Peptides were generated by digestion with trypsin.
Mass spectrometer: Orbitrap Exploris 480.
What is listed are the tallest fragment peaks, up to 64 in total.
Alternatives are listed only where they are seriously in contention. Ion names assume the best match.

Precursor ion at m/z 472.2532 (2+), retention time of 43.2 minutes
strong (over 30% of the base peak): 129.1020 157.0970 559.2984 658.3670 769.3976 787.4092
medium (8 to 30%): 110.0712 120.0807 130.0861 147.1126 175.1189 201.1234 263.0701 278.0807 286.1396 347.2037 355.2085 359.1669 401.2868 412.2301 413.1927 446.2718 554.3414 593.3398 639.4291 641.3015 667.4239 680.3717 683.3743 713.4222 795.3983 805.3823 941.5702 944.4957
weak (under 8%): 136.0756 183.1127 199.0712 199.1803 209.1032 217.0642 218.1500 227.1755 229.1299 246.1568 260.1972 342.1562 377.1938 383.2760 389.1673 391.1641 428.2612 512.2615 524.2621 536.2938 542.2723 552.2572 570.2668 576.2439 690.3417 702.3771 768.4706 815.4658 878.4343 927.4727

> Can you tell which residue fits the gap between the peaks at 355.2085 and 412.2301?
They sit 57.0216 apart, and that matches glycine (G) (residue mass 57.0215).

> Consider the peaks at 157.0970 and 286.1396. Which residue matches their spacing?
The gap equals 129.0426 and corresponds to glutamate (E), which has a residue mass of 129.0426.

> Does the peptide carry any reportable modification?
No.

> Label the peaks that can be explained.
imm(H) = 110.0712 | imm(F) = 120.0807 | a2 = 129.1020 | y1-17 = 130.0861 | y1 = 147.1126 | b2 = 157.0970 | y2-17 = 201.1234 | HA internal = 209.1032 | y2 = 218.1500 | b3 = 286.1396 | FGH internal = 342.1562 | y3 = 355.2085 | y4 = 412.2301 | FGHA internal = 413.1927 | y5-17 = 542.2723 | y5 = 559.2984 | y6 = 658.3670 | y7-18 = 769.3976 | y7 = 787.4092

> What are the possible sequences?
GVEVFGHAK (very strong, 99%)

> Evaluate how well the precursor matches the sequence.
m/z calculated: 472.2534. Resulting error: -0.5 ppm.

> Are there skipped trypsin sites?
There are none.

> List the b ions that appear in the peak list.
b2 and b3.

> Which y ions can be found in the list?
y1, y2, y3, y4, y5, y6 and y7.